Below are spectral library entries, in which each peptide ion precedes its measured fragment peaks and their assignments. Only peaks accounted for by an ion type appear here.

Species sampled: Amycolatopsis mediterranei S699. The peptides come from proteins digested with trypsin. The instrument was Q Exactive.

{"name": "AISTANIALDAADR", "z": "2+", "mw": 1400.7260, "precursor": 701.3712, "mzs": [157.133, 161.091, 171.077, 173.092, 175.118, 185.128, 186.087, 187.071, 189.087, 200.139, 201.123, 228.133, 242.113, 254.149, 260.125, 269.123, 272.160, 287.136, 290.146, 299.172, 355.196, 361.184, 374.166, 426.234, 432.219, 444.246, 540.279, 541.262, 547.245, 558.289, 653.357, 654.347, 660.331, 671.373, 731.367, 844.450, 941.465, 958.493, 1012.497, 1029.530, 1130.585, 1200.589, 1217.609], "intensities": [70.1, 1.7, 8.3, 1.8, 21.0, 40.0, 1.9, 1.5, 5.2, 1.7, 1.3, 1.8, 8.2, 4.0, 1.6, 1.4, 7.6, 4.6, 4.0, 4.1, 8.9, 5.4, 5.7, 5.7, 27.5, 3.6, 1.4, 8.6, 24.0, 5.7, 1.4, 2.4, 31.9, 4.2, 100.0, 25.4, 5.1, 47.4, 1.7, 26.7, 14.5, 3.3, 39.7], "label": ["a2", "internal ST-CO", "internal ST-H2O", "internal TA", "y1", "b2", "internal AN", "internal DA", "internal ST", "internal NI-CO", "internal IS", "internal NI", "internal STA-H2O", "b3-H2O", "internal STA", "internal TAN-H2O", "b3", "internal TAN", "y2", "internal ANI", "b4-H2O", "y3", "internal STAN", "b5-H2O", "y4", "b5", "b6-H2O", "b6-NH3", "y5", "b6", "b7-H2O", "b7-NH3", "y6", "b7", "y7", "y8", "y9-NH3", "y9", "y10-NH3", "y10", "y11", "y12-NH3", "y12"]}
Match confidence: 99%